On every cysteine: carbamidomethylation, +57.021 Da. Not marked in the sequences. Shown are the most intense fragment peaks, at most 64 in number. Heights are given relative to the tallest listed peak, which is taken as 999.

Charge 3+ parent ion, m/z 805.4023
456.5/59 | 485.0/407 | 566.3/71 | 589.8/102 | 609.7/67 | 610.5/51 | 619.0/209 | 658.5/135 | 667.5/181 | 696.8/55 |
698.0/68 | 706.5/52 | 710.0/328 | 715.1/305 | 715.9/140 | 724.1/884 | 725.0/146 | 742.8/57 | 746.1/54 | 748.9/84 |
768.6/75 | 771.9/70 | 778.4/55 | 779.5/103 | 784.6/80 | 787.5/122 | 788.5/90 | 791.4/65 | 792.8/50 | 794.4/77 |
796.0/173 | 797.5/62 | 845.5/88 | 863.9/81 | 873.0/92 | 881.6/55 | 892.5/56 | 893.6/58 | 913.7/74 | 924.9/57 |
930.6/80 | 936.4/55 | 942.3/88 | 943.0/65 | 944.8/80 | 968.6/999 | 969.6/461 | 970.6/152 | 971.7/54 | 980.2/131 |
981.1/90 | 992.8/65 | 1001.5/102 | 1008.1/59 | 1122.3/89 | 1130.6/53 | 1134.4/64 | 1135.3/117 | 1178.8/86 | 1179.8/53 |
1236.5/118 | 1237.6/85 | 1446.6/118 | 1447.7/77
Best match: MRYDPNTDDQPIPTTNVPIVK (confident)
PTMs: none
Chemical formula: C105H168N28O35S
Monoisotopic mass: 2413.1948 Da
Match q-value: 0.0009
Precursor neutral mass: 2413.185 Da
Residues the ladder does not order: M1-D4, P5-Q10, P13-N16, P18-K21
Matched peaks:
mz,ion
456.5,y4
485.0,y9²⁺
566.3,b4
589.8,y11²⁺
609.7,b10-H2O²⁺
619.0,b10²⁺
658.5,b11-H2O²⁺
667.5,b11²⁺
715.1,b12-H2O²⁺
724.1,b12²⁺
924.9,y17²⁺
930.6,b16²⁺
968.6,y9
969.6,y9 13C
980.2,b17²⁺
1178.8,y11
1179.8,y11 13C
1236.5,b10
1237.6,b10 13C
1446.6,b12
1447.7,b12 13C

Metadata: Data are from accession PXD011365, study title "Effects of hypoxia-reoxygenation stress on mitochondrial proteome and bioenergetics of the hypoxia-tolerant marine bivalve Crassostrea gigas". Source species: Magallana gigas. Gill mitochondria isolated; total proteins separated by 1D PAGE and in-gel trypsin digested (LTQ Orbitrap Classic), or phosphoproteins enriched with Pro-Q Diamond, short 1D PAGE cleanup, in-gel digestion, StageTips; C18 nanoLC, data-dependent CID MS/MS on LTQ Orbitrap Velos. Recorded for this sample: material: gill mitochondria; extract: phosphoprotein-enriched mitochondrial proteins. The proteins were cleaved with trypsin. Fragment m/z values are accurate only to about 0.5.